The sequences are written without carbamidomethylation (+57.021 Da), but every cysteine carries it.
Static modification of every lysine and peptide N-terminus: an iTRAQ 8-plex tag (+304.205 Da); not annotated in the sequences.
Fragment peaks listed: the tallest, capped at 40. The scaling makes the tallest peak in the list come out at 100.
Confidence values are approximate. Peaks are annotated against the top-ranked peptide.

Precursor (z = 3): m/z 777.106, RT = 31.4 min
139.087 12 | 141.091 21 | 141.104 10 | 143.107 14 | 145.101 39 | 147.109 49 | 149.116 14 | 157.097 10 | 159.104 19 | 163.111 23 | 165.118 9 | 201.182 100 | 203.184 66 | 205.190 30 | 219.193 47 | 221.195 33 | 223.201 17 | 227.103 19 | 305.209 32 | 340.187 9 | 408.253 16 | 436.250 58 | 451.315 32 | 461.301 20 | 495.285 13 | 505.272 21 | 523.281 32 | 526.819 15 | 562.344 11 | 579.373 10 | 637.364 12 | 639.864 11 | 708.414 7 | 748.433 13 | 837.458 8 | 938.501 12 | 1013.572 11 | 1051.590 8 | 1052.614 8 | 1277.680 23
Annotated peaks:
451.315 → y1
579.373 → y2
708.414 → y3
837.458 → y4
938.501 → y5
1051.590 → y6
1277.680 → y8
436.250 → b1
523.281 → b2
526.819 → b4 2+
639.864 → b6 2+
562.344 → y2-NH3
505.272 → b2-H2O
408.253 → a1
495.285 → a2
305.209 → whole tag
Top candidate: MSPKPELTEEQK, probability 99%
Molecular formula: C81[13C]21H173N24[15N]3O31S
Backbone bonds with an ion: 9 of 11
Observed mass: 2328.296 Da

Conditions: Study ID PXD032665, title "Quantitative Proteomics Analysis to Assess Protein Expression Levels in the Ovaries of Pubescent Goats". The sample analysed here came from Capra hircus. Sample conditions: strain: Anhui white goat; material: ovary; itraq mix: prepubertal and pubertal ovaries. Proteins were proteolysed with trypsin. These spectra were measured on Q Exactive HF.